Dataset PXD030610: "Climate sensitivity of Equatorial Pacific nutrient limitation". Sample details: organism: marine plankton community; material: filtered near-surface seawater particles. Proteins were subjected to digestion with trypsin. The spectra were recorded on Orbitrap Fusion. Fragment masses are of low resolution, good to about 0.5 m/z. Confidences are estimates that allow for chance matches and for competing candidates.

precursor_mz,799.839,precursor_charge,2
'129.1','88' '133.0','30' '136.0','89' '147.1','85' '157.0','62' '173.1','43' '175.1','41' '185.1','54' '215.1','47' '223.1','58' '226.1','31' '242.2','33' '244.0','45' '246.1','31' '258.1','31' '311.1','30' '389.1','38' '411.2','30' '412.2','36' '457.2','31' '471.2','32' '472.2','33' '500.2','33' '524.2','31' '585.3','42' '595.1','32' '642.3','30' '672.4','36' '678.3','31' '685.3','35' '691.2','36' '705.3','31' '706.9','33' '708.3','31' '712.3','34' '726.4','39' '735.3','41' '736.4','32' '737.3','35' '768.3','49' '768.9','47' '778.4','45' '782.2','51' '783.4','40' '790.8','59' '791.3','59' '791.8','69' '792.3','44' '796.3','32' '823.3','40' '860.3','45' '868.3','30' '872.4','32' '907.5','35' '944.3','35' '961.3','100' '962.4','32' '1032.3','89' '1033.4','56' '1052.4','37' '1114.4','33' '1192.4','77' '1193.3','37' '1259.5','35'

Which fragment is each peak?
147.1 [y1 +K] | 457.2 [y3 +FY] | 585.3 [y5 +GA] | 860.3 [y7 +C[Carbamidomethyl]D] | 961.3 [y8 +T] | 1032.3 [y9 +A] | 1192.4 [y10 +C[Carbamidomethyl]] | 678.3 [y11^2 +Y] | 157.0 [b2 +GV] | 244.0 [b3 +S] | 226.1 [b3-18] | 389.1 [b4-18] | 129.1 [a2 or y1-18] | 790.8 [prec-18^2] | 136.0 [immonium Y] | 962.4 [y8 iso1] | 1033.4 [y9 iso1] | 1193.3 [y10 iso1]

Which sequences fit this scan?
{"GVSYC[Carbamidomethyl]ATC[Carbamidomethyl]DGAFYK": "99%"}

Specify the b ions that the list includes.
b2 and b3.

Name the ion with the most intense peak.
Identity of m/z 961.3: y8 - the last 8 residues (TCDGAFYK), charge 1+.

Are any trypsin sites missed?
No missed sites.